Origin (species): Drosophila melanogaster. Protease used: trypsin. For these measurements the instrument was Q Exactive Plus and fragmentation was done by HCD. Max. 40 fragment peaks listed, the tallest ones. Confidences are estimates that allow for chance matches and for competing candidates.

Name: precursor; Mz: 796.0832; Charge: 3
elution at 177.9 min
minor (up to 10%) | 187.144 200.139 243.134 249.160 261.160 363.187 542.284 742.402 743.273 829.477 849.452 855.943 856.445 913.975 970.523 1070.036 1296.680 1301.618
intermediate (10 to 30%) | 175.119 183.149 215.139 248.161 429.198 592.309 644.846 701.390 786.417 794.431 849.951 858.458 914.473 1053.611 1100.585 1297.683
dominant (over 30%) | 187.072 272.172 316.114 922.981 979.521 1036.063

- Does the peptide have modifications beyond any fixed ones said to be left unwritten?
  No, none to report.

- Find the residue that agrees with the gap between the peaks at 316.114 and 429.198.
  The two peaks differ by 113.084; this matches leucine or isoleucine (L/I), residue mass 113.084.

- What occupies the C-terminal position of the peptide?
  Lysine, K.

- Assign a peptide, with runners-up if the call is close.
  DAEILEQWISSREPQLKDTK (confidence 99%)

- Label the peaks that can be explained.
  b2 (187.072), internal-EI-CO (215.139), internal-EI (243.134), y2 (248.161), b3 (316.114), y3 (363.187), b4 (429.198), b5 (542.284), y11++ (644.846), y12++ (701.390), y13++ (794.431), y7 (829.477), y14-H2O++ (849.452), y14-NH3++ (849.951), y14++ (858.458), y15-H2O++ (913.975), y15-NH3++ (914.473), y15++ (922.981), y16-H2O++ (970.523), y16++ (979.521), y17++ (1036.063), b18++ (1070.036), y18++ (1100.585)

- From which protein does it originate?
  Karst, isoform E (kst, A8JNJ6), residues 3578 to 3597.

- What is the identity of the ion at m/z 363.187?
  m/z 363.187 represents y3, namely the last 3 residues (DTK), charge 1+.